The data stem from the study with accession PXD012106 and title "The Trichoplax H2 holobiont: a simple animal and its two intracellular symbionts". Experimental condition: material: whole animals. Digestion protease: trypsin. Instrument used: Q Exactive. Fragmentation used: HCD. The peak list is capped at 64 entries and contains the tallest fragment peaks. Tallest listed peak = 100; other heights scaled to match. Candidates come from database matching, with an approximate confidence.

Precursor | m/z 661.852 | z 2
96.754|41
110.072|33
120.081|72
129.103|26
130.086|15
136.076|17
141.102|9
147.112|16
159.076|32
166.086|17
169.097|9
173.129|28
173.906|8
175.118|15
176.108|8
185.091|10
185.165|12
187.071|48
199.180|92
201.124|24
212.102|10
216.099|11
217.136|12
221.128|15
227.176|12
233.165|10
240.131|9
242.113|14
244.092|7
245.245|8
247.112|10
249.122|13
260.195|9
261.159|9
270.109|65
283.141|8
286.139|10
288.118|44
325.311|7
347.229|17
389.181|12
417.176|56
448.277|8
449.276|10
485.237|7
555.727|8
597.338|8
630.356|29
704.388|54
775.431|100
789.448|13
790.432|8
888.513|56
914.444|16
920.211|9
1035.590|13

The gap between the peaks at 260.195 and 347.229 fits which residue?
Gap of 87.034 observed, consistent with residue mass 87.032 for serine (S).

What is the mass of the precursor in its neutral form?
Mass (neutral) 1321.689 Da, computed as (m/z − 1.00728) × 2.

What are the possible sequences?
1. DATFIAGQATSIK (firm)

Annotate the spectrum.
775.43 y8 | 120.08 imm(F) | 270.11 b3-H2O | 417.18 b4-H2O | 888.51 y9 | 704.39 y7 | 187.07 b2 | 288.12 b3 | 159.08 a2 | 173.13 internal SI-CO | 129.10 y1-H2O | 201.12 internal SI | 347.23 y3 | 147.11 y1 | 130.09 y1-NH3 | 221.13 internal TF-CO | 249.12 internal TF | 1035.59 y10 | 233.17 internal FI-CO | 260.20 y2 | 261.16 internal FI | 448.28 y4

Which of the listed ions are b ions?
b2 and b3.

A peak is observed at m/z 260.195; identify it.
m/z 260.195 represents y2, namely the last 2 residues (IK), charge 1+.

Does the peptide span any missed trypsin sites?
Zero.